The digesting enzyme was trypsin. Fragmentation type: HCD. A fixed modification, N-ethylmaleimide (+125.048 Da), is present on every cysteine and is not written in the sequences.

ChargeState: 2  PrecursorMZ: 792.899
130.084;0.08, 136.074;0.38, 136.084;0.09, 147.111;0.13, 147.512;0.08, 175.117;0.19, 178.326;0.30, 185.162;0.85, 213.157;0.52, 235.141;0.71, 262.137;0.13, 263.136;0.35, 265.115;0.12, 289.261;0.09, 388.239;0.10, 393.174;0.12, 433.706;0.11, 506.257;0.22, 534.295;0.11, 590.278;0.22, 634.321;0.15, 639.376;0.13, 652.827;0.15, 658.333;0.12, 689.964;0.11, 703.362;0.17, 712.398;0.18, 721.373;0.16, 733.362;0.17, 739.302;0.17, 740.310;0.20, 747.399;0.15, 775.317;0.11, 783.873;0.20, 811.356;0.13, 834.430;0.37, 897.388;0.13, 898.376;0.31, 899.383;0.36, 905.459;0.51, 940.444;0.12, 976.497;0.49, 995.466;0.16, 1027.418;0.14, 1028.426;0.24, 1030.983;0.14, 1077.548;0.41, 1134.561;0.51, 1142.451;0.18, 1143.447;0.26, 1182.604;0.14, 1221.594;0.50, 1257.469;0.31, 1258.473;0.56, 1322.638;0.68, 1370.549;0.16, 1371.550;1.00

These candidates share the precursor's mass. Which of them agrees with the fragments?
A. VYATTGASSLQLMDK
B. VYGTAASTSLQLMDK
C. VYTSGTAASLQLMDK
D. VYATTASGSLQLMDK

Answer: C
b and y ions that find a matching peak: 9 for A, 9 for B, 14 for C and 9 for D.

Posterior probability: 99%
Peak identities: [(130.084, "y1-NH3"), (136.074, "imm(Y)"), (147.111, "y1"), (235.141, "a2"), (262.137, "y2"), (263.136, "b2"), (265.115, "int YT"), (393.174, "y3"), (506.257, "y4"), (634.321, "y5"), (652.827, "y13-H2O 2+"), (747.399, "y6"), (783.873, "precursor-H2O 2+"), (834.430, "y7"), (905.459, "y8"), (976.497, "y9"), (1077.548, "y10"), (1134.561, "y11"), (1221.594, "y12"), (1322.638, "y13")]